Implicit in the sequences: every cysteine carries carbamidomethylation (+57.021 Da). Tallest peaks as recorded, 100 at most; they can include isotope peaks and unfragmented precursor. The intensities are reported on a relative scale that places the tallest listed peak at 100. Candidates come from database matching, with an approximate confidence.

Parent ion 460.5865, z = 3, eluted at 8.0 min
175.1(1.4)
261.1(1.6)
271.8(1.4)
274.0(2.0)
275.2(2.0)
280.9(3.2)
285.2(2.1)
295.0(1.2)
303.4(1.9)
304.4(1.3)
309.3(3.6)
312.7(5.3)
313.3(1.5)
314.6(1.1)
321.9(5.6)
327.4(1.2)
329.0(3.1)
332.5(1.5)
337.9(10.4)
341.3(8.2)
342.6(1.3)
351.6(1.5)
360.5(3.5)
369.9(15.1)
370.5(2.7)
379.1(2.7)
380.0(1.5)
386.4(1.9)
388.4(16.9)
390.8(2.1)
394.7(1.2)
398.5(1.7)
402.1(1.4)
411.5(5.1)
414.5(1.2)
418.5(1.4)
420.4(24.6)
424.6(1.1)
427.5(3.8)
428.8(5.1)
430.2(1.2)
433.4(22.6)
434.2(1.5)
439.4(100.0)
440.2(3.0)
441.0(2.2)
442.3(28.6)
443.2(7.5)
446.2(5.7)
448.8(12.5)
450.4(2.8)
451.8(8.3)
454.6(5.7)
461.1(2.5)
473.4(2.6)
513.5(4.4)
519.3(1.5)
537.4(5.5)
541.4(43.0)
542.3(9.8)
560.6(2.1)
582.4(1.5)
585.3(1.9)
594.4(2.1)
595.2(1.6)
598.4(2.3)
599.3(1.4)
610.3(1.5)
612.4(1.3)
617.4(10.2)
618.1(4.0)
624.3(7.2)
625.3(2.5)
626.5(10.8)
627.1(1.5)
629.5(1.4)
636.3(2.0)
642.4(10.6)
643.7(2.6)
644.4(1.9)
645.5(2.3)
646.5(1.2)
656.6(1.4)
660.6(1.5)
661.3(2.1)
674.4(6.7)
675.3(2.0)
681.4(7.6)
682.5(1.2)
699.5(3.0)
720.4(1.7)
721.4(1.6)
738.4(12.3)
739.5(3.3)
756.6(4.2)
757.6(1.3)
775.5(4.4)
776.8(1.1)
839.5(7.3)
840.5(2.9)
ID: RATLVTGGSSM[Oxidation]RK [0.99]
Calculated monoisotopic mass: 1378.7351 Da
Mass error: +1.9 ppm
Source protein: Iron-containing alcohol dehydrogenase (FXB42_01820, A0A5D0WWM4)
Measured neutral mass: 1378.738 Da
Marked peaks:
m/z 450.4: y3+
m/z 537.4: y4+
m/z 624.3: y5+
m/z 681.4: y6+
m/z 738.4: y7+
m/z 839.5: y8+
m/z 420.4: y8++
m/z 442.3: b4+
m/z 541.4: b5+
m/z 642.4: b6+
m/z 321.9: b6++
m/z 699.5: b7+
m/z 756.6: b8+
m/z 617.4: b12++
m/z 285.2: y2-H2O+
m/z 341.3: y6++ or b7-H2O++
m/z 369.9: y7++ or b8-H2O++
m/z 443.2: b4+ 13C
m/z 542.3: b5+ 13C
m/z 625.3: y5+ 13C
m/z 682.5: y6+ 13C
m/z 739.5: y7+ 13C
m/z 757.6: b8+ 13C
m/z 840.5: y8+ 13C

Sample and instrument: Species listed for the study: Acetobacterium wieringae and Anaerotignum neopropionicum DSM 3847. Sample details: strain: Acetobacterium wieringae strain JM + Anaerotignum neopropionicum DSM 3847; material: cell pellet; treatment: carbon monoxide with 20 mM acetate; medium: basal medium with 1 mM formate, 0.1 g/L yeast extract, 20 mM acetate, CO/N2/CO2 (50:30:20) headspace; time: day 4; extract: SDS lysate, in-gel trypsin digest; fraction: gel slice 2. Enzymatic digestion was performed using trypsin. Instrument: LTQ Orbitrap; fragmentation: CID. Fragments were measured at unit resolution, so match them within 0.5 m/z.